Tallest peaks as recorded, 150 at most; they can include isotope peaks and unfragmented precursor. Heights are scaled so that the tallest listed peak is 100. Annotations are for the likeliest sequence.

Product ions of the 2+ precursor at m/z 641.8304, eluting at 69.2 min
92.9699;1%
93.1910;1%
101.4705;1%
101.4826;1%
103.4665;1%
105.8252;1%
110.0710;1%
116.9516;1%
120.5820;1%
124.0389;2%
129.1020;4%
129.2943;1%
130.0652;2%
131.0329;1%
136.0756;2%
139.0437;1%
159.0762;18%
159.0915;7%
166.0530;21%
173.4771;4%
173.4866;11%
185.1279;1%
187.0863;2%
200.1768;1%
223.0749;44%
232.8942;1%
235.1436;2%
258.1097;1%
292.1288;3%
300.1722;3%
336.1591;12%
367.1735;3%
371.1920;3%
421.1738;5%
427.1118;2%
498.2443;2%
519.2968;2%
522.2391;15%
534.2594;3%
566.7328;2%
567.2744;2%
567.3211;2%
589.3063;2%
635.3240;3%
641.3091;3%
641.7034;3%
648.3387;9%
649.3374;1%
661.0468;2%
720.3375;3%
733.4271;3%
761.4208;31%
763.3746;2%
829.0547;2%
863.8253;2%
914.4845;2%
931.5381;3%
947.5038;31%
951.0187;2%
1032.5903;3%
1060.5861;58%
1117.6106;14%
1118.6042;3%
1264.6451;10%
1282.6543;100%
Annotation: 166.0530 -> y1+, 223.0749 -> y2+, 336.1591 -> y3+, 522.2391 -> y4+, 635.3240 -> y5+, 519.2968 -> b4+, 648.3387 -> b5+, 761.4208 -> b6+, 947.5038 -> b7+, 1060.5861 -> b8+, 1117.6106 -> b9+, 159.0762 -> y2-CH4SO+, 200.1768 -> a2+, 733.4271 -> a6+, 1032.5903 -> a8+, 1282.6543 -> parent+, 258.1097 -> QE internal, 292.1288 -> YQ internal, 300.1722 -> IW internal, 371.1920 -> QEI internal, 421.1738 -> YQE internal, 534.2594 -> YQEI internal, 136.0756 -> immonium Y, 159.0915 -> immonium W, 649.3374 -> b5+ isotope, 1118.6042 -> b9+ isotope
Proposed peptide: KVYQEIWIGM[Oxidation]
Chance of being right: 99%
Other candidates: nothing close
Mass error: +2.7 ppm | Matched intensity: 82% | Organism: Homo sapiens | Stretches of unproven order: K1-Q4

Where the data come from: The sample comes from Homo sapiens. Sample details: run type: fraction series; strain: SK-N-MC expressing HLA-A*02:01; material: cells; health: Ewing sarcoma; treatment: untreated; extract: HLA class I peptides (bb7.2 immunoprecipitation); fraction: 1. No protease digestion was performed before the peptides were measured. Mass spectrometer used: Orbitrap Fusion.